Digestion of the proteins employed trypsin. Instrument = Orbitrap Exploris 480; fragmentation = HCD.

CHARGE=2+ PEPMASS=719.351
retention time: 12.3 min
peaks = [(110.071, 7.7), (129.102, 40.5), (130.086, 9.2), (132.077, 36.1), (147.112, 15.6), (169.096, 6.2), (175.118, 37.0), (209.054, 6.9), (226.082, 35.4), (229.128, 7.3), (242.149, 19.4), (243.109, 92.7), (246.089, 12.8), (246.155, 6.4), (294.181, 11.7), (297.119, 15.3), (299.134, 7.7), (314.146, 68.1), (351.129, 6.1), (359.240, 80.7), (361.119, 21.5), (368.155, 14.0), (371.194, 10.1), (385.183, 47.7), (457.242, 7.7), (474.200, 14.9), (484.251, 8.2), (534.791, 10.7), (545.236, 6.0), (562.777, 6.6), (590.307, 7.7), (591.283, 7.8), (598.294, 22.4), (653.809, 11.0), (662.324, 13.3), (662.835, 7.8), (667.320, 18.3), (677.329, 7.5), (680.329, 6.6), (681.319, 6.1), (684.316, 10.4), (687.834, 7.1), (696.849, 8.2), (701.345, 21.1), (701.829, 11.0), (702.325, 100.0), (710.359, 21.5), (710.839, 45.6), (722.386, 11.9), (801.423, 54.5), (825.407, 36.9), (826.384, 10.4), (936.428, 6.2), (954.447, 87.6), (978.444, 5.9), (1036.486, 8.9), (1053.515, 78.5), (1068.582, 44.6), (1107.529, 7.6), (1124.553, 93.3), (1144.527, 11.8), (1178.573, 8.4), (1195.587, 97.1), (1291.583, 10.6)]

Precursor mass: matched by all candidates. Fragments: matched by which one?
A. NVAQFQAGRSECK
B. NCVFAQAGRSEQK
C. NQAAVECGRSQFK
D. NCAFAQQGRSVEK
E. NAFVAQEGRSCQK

Select C (NQAAVECGRSQFK). The number of matched b and y ions is 3 for A, 3 for B, 17 for C, 3 for D and 3 for E.

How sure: 0.99
What each peak is: y1-H2O (129.10), y1-NH3 (130.09), y1 (147.11), b2-NH3 (226.08), internal-AAV (242.15), b2 (243.11), y2 (294.18), b3-NH3 (297.12), b3 (314.15), b4-NH3 (368.16), internal-AAVE (371.19), b4 (385.18), b5 (484.25), y10^2 (562.78), y11^2 (598.29), y12-NH3^2 (653.81), y12^2 (662.32), parent-NH3^2 (710.84), y6 (722.39), y7 (825.41), y8-H2O (936.43), y8 (954.45), y9-NH3 (1036.49), y9 (1053.52), y10-NH3 (1107.53), y10 (1124.55), b11 (1144.53), y11-NH3 (1178.57), y11 (1195.59), b12 (1291.58)